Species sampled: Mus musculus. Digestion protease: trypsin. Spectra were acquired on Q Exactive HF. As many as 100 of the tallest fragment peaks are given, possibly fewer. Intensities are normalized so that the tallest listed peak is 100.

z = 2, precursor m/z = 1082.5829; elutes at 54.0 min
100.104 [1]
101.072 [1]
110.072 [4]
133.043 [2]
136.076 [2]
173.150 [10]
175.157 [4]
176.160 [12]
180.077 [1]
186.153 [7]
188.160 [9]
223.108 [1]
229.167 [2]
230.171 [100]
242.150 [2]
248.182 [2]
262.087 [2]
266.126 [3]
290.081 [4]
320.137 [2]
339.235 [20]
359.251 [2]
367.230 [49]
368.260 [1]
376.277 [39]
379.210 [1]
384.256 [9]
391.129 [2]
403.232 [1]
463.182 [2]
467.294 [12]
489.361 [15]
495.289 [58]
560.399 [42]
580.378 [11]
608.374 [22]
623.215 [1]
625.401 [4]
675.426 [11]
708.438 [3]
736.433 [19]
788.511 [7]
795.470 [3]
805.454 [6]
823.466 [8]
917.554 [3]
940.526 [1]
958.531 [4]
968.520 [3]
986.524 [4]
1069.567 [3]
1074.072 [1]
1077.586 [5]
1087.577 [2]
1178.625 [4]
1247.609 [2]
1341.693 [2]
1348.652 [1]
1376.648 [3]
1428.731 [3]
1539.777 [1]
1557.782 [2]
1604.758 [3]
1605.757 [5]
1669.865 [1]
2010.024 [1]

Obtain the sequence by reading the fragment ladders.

Precursor neutral mass is 2163.151 Da (m/z 1082.5829, charge state 2+).

y ions: C-terminus first, starting mass water plus a proton (19.018):
y1 376.277: +357.259 = K(+229.16)
y2 489.361: +113.084 = L/I
y3 560.399: +71.038 = A
y4 675.426: +115.027 = D
y5 788.511: +113.085 = L/I
y6 917.554: +129.043 = E
y7 1077.586: +160.032 = C(+57.02)
y8 1178.625: +101.039 = T
y9 1341.693: +163.068 = Y
y10 1428.731: +87.038 = S
y12 1669.865: +241.134 = a gap, perhaps L/I + Q
The gap from the last y ion to the whole peptide (MH+) is 494.29, which corresponds to a gap, perhaps H + Q, after taking off the terminal +229.16

b series, read from the N-terminus, starting from a proton (1.007):
b1 367.230: +366.223 = H with the terminal +229.16
b2 495.289: +128.059 = Q
b3 608.374: +113.085 = L/I
b4 736.433: +128.059 = Q
b5 823.466: +87.033 = S
b6 986.524: +163.058 = Y
b7 1087.577: +101.053 = T
b8 1247.609: +160.032 = C(+57.02)
b9 1376.648: +129.039 = E
b11 1604.758: +228.110 = a gap, perhaps D + L/I, or E + V, or M + P
Delta (MH+ - H2O - last b): 541.39 = a gap, not read here

The spectrum is assigned to [+229.1629]-HQIQSYTC[+57.0215]EIDALK[+229.1629], calculated mass 2163.140 Da. Note that the steps do not separate L from I.

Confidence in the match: 99%
What each peak is: 376.277 [y1], 489.361 [y2], 560.399 [y3], 675.426 [y4], 788.511 [y5], 917.554 [y6], 1077.586 [y7], 1178.625 [y8], 1341.693 [y9], 1428.731 [y10], 1669.865 [y12], 367.230 [b1], 495.289 [b2], 608.374 [b3], 736.433 [b4], 823.466 [b5], 986.524 [b6], 1087.577 [b7], 1247.609 [b8], 1376.648 [b9], 1604.758 [b11], 359.251 [y1-NH3], 805.454 [b5-H2O], 968.520 [b6-H2O], 1069.567 [b7-H2O], 339.235 [a1], 467.294 [a2], 580.378 [a3], 708.438 [a4], 795.470 [a5], 958.531 [a6], 1348.652 [a9], 1074.072 [precursor-NH3++], 242.150 [int. QI], 262.087 [int. TC[+57.0215]], 290.081 [int. C[+57.0215]E], 391.129 [int. TC[+57.0215]E], 101.072 [Imm-Q], 110.072 [Imm-H], 133.043 [Imm-C(cam)], 136.076 [Imm-Y], 230.171 [cleaved tag], 1605.757 [b11 isotope]